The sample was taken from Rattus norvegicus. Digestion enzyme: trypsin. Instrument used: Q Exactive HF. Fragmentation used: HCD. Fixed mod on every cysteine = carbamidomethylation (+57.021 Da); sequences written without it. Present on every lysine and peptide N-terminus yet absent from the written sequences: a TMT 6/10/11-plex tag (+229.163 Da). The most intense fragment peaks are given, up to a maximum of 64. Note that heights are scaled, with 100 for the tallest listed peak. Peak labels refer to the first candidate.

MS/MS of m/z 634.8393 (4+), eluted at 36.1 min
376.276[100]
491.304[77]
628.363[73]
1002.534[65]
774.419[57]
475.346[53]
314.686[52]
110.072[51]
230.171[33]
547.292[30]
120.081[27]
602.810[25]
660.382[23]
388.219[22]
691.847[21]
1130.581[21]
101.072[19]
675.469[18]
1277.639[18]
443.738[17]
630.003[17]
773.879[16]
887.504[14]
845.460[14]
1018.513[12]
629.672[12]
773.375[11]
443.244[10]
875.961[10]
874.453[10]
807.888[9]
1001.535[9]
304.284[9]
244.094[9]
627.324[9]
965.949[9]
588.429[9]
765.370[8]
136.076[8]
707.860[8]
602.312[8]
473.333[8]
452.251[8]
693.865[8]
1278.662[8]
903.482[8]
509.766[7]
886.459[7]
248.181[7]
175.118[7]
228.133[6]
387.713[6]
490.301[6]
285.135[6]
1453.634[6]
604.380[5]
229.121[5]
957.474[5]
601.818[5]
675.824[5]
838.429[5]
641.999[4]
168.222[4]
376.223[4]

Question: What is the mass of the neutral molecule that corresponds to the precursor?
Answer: 2535.328 Da = 4 × (m/z − 1.00728).

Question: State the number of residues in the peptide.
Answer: 19 residues in total.

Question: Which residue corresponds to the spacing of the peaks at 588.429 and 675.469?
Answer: A difference of 87.040 is observed; it matches serine (S), residue mass 87.032.

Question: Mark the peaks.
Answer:
376.276: y1
475.346: y2
110.072: H immonium
230.171: whole tag
691.847: b11 2+
101.072: Q immonium
675.469: y4
773.879: b12 2+ isotope
845.460: b6
773.375: b12 2+
807.888: b13-H2O 2+
1001.535: b8
627.324: b10 2+
965.949: b16-H2O 2+
588.429: y3
136.076: Y immonium

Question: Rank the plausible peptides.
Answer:
1. IVSSNDVGHDEYSTQSLVK - almost certain
Another precursor seems to contribute: TSELNLDQFHDK, charge 3, m/z 635.68; its peaks: y2 491.304, b3 547.292, y3 628.363, b4 660.382, b5 774.419, b6 887.504, b7 1002.534, y6 1018.513